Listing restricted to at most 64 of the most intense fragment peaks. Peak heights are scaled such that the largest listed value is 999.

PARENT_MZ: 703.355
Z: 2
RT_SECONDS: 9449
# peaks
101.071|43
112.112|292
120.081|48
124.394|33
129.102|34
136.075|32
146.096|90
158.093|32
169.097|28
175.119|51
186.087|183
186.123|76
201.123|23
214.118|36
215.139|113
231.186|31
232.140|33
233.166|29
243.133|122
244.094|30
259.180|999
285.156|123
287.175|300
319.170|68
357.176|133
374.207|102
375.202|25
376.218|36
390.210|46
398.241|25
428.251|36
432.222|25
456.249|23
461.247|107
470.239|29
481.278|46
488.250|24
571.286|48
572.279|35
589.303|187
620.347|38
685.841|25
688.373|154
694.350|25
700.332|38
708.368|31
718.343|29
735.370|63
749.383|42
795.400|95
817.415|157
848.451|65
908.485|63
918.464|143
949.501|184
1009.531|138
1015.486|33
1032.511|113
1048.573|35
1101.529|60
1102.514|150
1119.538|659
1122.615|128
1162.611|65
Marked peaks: 175.12 -> y1 +R; 232.14 -> y2 +G; 319.17 -> y3 +S; 390.21 -> y4 +A; 461.25 -> y5 +A; 688.37 -> y7 +VQ; 918.46 -> y9 +TE; 1032.51 -> y10 +N; 1119.54 -> y11 +S; 287.18 -> b2 +(+26)-FL; 374.21 -> b3 +S; 488.25 -> b4 +N; 589.30 -> b5 +T; 718.34 -> b6 +E; 817.42 -> b7 +V; 158.09 -> y1-NH3; 1015.49 -> y10-NH3; 1101.53 -> y11-H2O; 1102.51 -> y11-NH3; 470.24 -> b4-H2O; 571.29 -> b5-H2O; 700.33 -> b6-H2O; 146.10 -> a1; 259.18 -> a2; 694.35 -> prec-H2O 2+; 201.12 -> int(LS); 357.18 -> int(EVQ); 101.07 -> Q immonium; 120.08 -> F immonium
Proposed peptide: (+26)-FLSNTEVQAASGR
Confidence in the match: 70%

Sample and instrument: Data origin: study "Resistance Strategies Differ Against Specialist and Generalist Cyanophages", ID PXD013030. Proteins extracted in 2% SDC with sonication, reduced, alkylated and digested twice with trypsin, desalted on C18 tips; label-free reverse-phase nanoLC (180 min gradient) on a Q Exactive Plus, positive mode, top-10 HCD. Sample conditions: organism: Synechococcus; treatment: cyanophage infection. Protease for the digest: trypsin. Fragmentation was carried out by HCD.